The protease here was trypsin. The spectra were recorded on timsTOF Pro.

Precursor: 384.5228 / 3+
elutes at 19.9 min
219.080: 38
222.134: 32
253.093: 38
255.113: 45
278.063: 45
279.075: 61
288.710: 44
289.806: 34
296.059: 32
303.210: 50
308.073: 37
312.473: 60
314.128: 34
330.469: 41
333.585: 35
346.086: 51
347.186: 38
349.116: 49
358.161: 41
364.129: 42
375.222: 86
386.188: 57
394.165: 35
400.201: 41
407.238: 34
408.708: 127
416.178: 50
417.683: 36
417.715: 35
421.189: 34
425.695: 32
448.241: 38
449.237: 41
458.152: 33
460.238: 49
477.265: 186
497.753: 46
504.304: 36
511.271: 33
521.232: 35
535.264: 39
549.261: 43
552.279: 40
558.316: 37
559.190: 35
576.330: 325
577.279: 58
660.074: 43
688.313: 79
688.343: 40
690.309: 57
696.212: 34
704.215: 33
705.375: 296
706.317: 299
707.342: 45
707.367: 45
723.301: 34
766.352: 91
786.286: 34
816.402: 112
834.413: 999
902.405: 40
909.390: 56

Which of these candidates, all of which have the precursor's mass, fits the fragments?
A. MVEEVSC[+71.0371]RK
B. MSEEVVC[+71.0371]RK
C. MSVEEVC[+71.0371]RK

Candidate C.

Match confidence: firm, 99%
Annotated peaks: y6 (834.413); y4 (576.330); y5 (705.375); y3 (477.265); y6-H2O++ (408.708); y6-H2O (816.402); y2 (303.210); y3-NH3 (460.238); internal-VEE (358.161); y5-NH3 (688.343); b2 (219.080); y4-H2O (558.316); y6++ (417.715)